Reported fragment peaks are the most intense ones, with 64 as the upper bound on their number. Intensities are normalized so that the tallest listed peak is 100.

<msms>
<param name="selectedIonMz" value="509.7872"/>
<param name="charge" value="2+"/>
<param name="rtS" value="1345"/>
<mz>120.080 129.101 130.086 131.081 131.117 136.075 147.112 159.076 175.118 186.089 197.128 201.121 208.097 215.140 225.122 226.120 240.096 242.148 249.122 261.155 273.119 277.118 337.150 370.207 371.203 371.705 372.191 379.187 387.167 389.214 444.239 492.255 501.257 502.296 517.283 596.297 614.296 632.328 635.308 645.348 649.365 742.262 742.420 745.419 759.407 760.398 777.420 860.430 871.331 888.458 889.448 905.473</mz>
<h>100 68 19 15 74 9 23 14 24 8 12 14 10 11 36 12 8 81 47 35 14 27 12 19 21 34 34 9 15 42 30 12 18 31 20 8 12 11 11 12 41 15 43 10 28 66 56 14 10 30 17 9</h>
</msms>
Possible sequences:
1. LQQFIQNK [firm]
Molecular formula: C46H75N13O13; Precursor mass error: -0.9 ppm; Matched intensity: 53%; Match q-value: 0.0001; From protein: Large ribosomal subunit protein bL17m (mrpl-17, Q9N3F3); Order not shown by the fragments: none
Identified fragments:
120.080,immonium F
242.148,b2
129.101,y1-H2O
760.398,y6-NH3
777.420,y6
389.214,y3
649.365,y5
225.122,b2-NH3
261.155,y2
372.191,y3-NH3
502.296,y4
888.458,y7-NH3
147.112,y1
371.203,y3-H2O
370.207,b3
130.086,y1-NH3
905.473,y7

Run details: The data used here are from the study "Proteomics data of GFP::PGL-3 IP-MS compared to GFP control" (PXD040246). organism=Caenorhabditis elegans. Conditions of this sample: material: embryos; treatment: heat stress (26 °C); extract: GFP-Trap immunoprecipitation. Proteolysis: trypsin. For these measurements the instrument was Orbitrap Exploris 480 and fragmentation was done by HCD.